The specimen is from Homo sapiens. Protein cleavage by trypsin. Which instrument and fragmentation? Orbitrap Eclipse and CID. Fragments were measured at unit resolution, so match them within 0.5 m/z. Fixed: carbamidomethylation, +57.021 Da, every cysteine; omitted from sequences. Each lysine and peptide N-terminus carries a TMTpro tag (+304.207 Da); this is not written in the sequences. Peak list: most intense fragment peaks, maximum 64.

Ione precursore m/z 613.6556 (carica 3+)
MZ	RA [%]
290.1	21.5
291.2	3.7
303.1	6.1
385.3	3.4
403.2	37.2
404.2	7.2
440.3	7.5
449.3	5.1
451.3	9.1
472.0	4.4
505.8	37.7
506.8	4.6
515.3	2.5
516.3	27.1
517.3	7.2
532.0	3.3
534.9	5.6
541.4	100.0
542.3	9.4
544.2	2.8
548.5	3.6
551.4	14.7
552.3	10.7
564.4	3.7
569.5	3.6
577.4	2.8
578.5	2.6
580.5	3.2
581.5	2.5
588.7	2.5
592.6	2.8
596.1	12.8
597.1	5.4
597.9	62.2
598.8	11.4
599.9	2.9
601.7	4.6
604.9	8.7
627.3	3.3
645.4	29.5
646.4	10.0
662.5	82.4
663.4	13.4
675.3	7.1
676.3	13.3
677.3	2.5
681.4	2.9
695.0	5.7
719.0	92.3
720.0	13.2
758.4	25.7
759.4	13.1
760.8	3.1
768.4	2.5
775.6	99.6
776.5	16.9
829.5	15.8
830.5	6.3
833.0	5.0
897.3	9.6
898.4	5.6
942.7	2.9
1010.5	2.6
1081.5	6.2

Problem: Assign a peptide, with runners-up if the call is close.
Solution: DCTSELALELIDR
Match probability: 99%
Competing matches: none

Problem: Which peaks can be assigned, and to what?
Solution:
m/z 290.1: y(2) +DR
m/z 403.2: y(3) +I
m/z 516.3: y(4) +L
m/z 645.4: y(5) +E
m/z 758.4: y(6) +L
m/z 829.5: y(7) +A
m/z 942.7: y(8) +L
m/z 472.0: y(8)²⁺
m/z 681.4: b(3) +DCT
m/z 768.4: b(4) +S
m/z 897.3: b(5) +E
m/z 1010.5: b(6) +L
m/z 505.8: b(6)²⁺
m/z 1081.5: b(7) +A
m/z 541.4: b(7)²⁺
m/z 597.9: b(8)²⁺ +L
m/z 662.5: b(9)²⁺ +E
m/z 719.0: b(10)²⁺ +L
m/z 775.6: b(11)²⁺ +I
m/z 833.0: b(12)²⁺ +D
m/z 385.3: y(3)-H2O
m/z 627.3: y(5)-H2O
m/z 404.2: y(3) 13C
m/z 517.3: y(4) 13C
m/z 646.4: y(5) 13C
m/z 759.4: y(6) 13C
m/z 830.5: y(7) 13C
m/z 898.4: b(5) 13C

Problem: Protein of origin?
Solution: 1-phosphatidylinositol 4,5-bisphosphate phosphodiesterase delta-4 (PLCD4, Q9BRC7), residues 239 to 251.

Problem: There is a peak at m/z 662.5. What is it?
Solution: The identity of the m/z 662.5 peak is b(9)²⁺: the first 9 residues (DCTSELALE), charge 2+.

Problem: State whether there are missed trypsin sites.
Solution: None.